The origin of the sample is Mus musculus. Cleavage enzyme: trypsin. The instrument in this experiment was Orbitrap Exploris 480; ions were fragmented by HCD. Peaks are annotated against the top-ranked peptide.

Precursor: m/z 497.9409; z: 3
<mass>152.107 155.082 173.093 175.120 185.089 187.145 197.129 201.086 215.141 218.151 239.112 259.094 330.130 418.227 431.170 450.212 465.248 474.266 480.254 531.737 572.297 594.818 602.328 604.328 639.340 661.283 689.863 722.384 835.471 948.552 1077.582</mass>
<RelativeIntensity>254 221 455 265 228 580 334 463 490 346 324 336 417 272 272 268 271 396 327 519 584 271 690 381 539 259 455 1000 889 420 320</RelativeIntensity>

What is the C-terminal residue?
K (lysine).

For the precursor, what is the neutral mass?
Subtract 1.00728 from the m/z and multiply the result by 3: 1490.801 Da.

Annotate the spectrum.
218.151: y2 +AK, 480.254: y4 +DF, 722.384: y6 +NK, 835.471: y7 +L, 948.552: y8 +L, 1077.582: y9 +E, 639.340: y11 2+ +AE, 689.863: y12 2+ +T, 215.141: b2 +LT, 594.818: y10-H2O 2+, 197.129: b2-H2O, 187.145: a2, 155.082: internal-TA-H2O, 173.093: internal-TA, 201.086: internal-AE, 259.094: internal-EE, 330.130: internal-AEE

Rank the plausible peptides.
LTAEELLNKDFAK (confident)

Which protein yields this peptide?
AP2-associated protein kinase 1 (Aak1, Q3UHJ0), residues 704 to 716.

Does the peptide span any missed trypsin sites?
1, on the C-terminal side of K9.